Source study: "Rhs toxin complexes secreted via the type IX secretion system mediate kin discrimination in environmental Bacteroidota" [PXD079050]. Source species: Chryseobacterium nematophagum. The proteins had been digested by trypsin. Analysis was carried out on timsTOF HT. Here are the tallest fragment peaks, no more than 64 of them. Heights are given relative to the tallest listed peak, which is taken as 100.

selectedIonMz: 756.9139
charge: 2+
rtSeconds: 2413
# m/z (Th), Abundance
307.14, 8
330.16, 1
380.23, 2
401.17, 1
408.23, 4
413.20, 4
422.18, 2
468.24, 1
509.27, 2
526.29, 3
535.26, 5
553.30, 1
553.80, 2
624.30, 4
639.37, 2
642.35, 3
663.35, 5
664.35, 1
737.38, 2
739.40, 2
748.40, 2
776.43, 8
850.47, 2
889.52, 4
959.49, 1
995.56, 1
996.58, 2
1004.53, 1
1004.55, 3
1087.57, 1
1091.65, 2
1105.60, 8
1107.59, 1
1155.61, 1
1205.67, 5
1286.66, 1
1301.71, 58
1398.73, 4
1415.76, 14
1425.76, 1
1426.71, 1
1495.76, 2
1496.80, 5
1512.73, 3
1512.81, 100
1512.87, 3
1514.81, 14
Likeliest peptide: PNPVTDILKIDC(+57.02)K - very strong, 99%
Mods: carbamidomethylation on C12 | Chemical formula: C66H113N17O21S | Error: +7.6 ppm | Intensity explained: 82% | Bond coverage: 10 of 12 | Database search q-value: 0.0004 | From protein: T9SS C-terminal target domain-containing protein (D1632_11970, A0A3M7L6I6) | Residues: 373-385 | Protein's organism: Chryseobacterium nematophagum | Measured neutral mass: 1511.813 Da | Specificity: one end was not made by the enzyme | Order taken from the database: P3-V4, C12-K13
Matched peaks: precursor = 1512.81; y11 = 1301.71; y12 = 1415.76; y6 = 776.43; y2 = 307.14; y9 = 1105.60; y4 = 535.26; y5 = 663.35; b6 = 624.30; y7 = 889.52; b4 = 408.23; y12-NH3 = 1398.73; y8 = 1004.55; y11-H2O++ = 642.35; PVTDI internal = 526.29; precursor-NH3++ = 748.40; PVTDIL internal = 639.37; b5 = 509.27; a4 = 380.23; y3 = 422.18; b10 = 1091.65; b7 = 737.38; b8 = 850.47; y9++ = 553.30; TDI internal = 330.16